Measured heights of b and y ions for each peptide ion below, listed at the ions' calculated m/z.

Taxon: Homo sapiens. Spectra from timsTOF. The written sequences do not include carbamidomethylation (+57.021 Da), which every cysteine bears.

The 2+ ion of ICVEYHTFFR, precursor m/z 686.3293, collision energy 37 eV
274.122 999 b2
373.190 999 b3
469.256 799 y3
502.233 999 b4
570.303 674 y4
707.362 712 y5
870.426 824 y6
999.468 587 y7
1098.537 500 y8

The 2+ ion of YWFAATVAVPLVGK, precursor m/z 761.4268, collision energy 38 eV
204.134 386 y2
303.203 449 y3
350.150 721 b2
416.287 436 y4
497.218 411 b3
513.340 999 y5
568.255 708 b4
612.408 335 y6
639.293 708 b5
683.445 917 y7
740.340 76 b6
782.513 474 y8
839.409 215 b7
883.561 645 y9
910.446 57 b8
954.598 424 y10
1025.635 379 y11
1172.704 183 y12

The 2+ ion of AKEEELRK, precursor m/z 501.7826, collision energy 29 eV
303.214 364 y2
329.182 433 b3
416.298 316 y3
545.341 88 y4
674.383 441 y5
803.426 999 y6
856.452 154 b7
931.521 125 y7

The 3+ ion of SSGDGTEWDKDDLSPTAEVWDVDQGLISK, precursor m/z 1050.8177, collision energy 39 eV
347.120 458 b4
347.229 935 y3
517.334 999 y5
580.801 641 y10^2+
634.231 449 b7
645.393 211 y6
647.247 513 b12^2+
694.856 477 y12^2+
747.305 733 b14^2+
760.420 522 y7
829.425 522 y15^2+
859.488 220 y8
881.874 641 b17^2+
935.338 706 b9
946.395 586 b18^2+
974.515 834 y9
995.929 742 b19^2+
1088.969 559 b20^2+
1160.595 440 y10
1402.667 394 y25^2+
1459.154 495 b27^2+

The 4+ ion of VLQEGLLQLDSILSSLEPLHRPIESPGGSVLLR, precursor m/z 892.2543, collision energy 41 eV
341.218 919 b3
470.261 559 b4
640.366 549 b6
753.451 609 b7
759.431 739 y14^2+
798.483 529 y8
864.499 819 y16^2+
881.509 749 b8
885.515 769 y9
929.021 669 y17^2+
985.563 629 y18^2+
1029.079 999 y19^2+
1072.595 470 y20^2+
1129.137 589 y21^2+
1229.195 959 y23^2+
1286.708 589 y24^2+

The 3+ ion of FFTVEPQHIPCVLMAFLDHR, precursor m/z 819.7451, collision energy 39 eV
295.144 449 b2
312.178 565 y2
379.701 673 y6^2+
396.192 348 b3
427.205 572 y3
495.260 333 b4
501.763 470 y8^2+
540.289 138 y4
624.303 80 b5
631.313 775 y10^2+
678.824 869 b11^2+
679.839 166 y11^2+
687.357 420 y5
728.358 594 b12^2+
736.381 608 y12^2+
758.394 999 y6
850.420 507 b14^2+
889.435 239 y7
917.466 485 y15^2+
981.987 536 y16^2+
986.473 319 b8
1002.519 528 y8
1031.522 630 y17^2+
1073.529 478 b18^2+
1082.046 391 y18^2+
1101.587 348 y9
1261.618 72 y10
1358.671 434 y11

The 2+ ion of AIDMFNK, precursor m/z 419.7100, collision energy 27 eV
261.156 513 y2
300.155 470 b3
408.224 475 y3
539.265 427 y4
654.292 999 y5
767.376 353 y6

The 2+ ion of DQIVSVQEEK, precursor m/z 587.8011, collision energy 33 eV
244.093 630 b2
357.177 722 b3
405.198 348 y3
456.245 225 b4
533.257 287 y4
543.277 236 b5
632.325 451 y5
719.357 671 y6
818.425 999 y7
931.509 415 y8

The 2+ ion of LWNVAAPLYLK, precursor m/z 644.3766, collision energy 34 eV
300.171 463 b2
414.214 255 b3
423.260 309 y3
513.282 644 b4
633.397 704 y5
704.434 469 y6
775.471 409 y7
874.540 429 y8
988.583 999 y9
1174.662 74 y10

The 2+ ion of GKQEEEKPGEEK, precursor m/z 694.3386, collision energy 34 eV
443.225 764 b4
559.272 776 y5
572.267 999 b5
687.367 505 y6
701.310 118 b6
829.405 635 b7
945.452 705 y8
1112.522 576 b10

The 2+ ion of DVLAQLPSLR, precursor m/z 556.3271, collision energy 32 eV
328.187 489 b3
375.235 472 y3
399.224 418 b4
472.288 999 y4
527.282 342 b5
585.372 543 y5
713.430 494 y6
784.468 559 y7
897.552 391 y8

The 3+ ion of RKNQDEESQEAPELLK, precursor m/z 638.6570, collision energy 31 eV
335.710 683 y6^2+
373.281 410 y3
386.191 589 b6^2+
399.246 388 b3
450.712 683 b7^2+
494.228 568 b8^2+
507.777 525 y9^2+
527.305 453 b4
558.257 654 b9^2+
599.376 769 y5
622.779 546 b10^2+
642.332 841 b5
658.297 999 b11^2+
670.413 676 y6
771.345 798 b13^2+
771.374 467 b6
799.456 949 y7
900.417 309 b7
927.515 374 y8
987.449 661 b8
1014.547 79 y9
1115.508 280 b9
1143.589 165 y10
1315.587 273 b11